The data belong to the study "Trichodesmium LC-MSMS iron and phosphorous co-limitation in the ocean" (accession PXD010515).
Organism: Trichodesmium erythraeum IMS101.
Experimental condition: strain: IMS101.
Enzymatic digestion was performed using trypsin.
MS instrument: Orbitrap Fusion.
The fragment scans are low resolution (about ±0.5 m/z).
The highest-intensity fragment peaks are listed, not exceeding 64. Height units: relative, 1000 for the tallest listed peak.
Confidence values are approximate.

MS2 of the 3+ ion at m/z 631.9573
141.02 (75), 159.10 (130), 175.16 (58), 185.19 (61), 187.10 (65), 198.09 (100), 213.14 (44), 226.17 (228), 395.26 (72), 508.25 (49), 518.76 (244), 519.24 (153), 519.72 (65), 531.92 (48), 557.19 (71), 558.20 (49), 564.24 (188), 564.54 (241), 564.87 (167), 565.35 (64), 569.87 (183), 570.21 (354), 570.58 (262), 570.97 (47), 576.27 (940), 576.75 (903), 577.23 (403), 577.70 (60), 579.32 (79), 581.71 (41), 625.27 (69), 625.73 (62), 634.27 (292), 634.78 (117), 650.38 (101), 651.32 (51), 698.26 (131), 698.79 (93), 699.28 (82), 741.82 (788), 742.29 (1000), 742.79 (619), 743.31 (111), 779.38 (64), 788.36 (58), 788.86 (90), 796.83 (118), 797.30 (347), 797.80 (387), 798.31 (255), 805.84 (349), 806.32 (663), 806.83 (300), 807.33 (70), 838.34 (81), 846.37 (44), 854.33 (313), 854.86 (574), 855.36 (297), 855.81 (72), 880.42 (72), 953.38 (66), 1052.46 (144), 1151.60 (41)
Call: GEPQSEN[+0.9840]DRTEAALGYR
Match confidence: 98%
Theoretical neutral mass: 1892.8500 Da | Error: +0.0 ppm | Explained intensity: 38% | Precursor neutral mass: 1892.850 Da | Residues the ladder does not order: G1-E2, G15-Y16
Fragment annotation:
  159.10 a2+
  175.16 y1+
  187.10 b2+
  198.09 y3++
  508.25 y4+
  518.76 y9++
  570.21 y15+++
  576.27 y10++
  579.32 y5+
  634.27 y11++
  650.38 y6+
  651.32 y6+ 13C
  698.26 y12++
  742.29 y13++
  779.38 y7+
  796.83 y14-H2O++
  806.32 y14++
  854.86 y15++
  880.42 y8+
  1151.60 y10+